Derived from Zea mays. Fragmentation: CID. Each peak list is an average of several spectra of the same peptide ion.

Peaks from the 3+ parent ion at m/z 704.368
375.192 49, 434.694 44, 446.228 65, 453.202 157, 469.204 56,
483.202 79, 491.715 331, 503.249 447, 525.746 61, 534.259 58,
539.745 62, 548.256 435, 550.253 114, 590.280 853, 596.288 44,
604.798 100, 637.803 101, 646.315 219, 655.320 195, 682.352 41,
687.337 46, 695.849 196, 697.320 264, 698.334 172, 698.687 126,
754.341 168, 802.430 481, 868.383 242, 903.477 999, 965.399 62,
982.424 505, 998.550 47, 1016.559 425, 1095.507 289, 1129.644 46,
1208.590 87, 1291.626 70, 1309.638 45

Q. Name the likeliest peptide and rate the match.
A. HLSDPFGNNLLTVISGAAER
Match probability: 0.99
Other possibilities: none found

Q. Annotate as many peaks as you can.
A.
- 375.19: y3
- 446.23: y4
- 503.25: y5
- 590.28: y6
- 802.43: y8
- 903.48: y9
- 1016.56: y10
- 1129.64: y11
- 453.20: b4
- 550.25: b5
- 697.32: b6
- 754.34: b7
- 868.38: b8
- 434.69: b8²⁺
- 982.42: b9
- 491.72: b9²⁺
- 1095.51: b10
- 548.26: b10²⁺
- 1208.59: b11
- 604.80: b11²⁺
- 1309.64: b12
- 655.32: b12²⁺
- 998.55: y10-H2O
- 965.40: b9-NH3
- 483.20: b9-NH3²⁺
- 539.75: b10-NH3²⁺
- 596.29: b11-NH3²⁺
- 1291.63: b12-H2O
- 646.32: b12-H2O²⁺
- 695.85: b13-H2O²⁺
- 698.69: p-NH3³⁺
- 698.33: b6 13C

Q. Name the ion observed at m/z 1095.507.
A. m/z: 1095.507 | Ion: b10 | Description: the first 10 residues (HLSDPFGNNL), charge 1+

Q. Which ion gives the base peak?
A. It is y9 at m/z 903.477: the last 9 residues (TVISGAAER), charge 1+.

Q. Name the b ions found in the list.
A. b4, b5, b6, b7, b8, b9, b10, b11 and b12.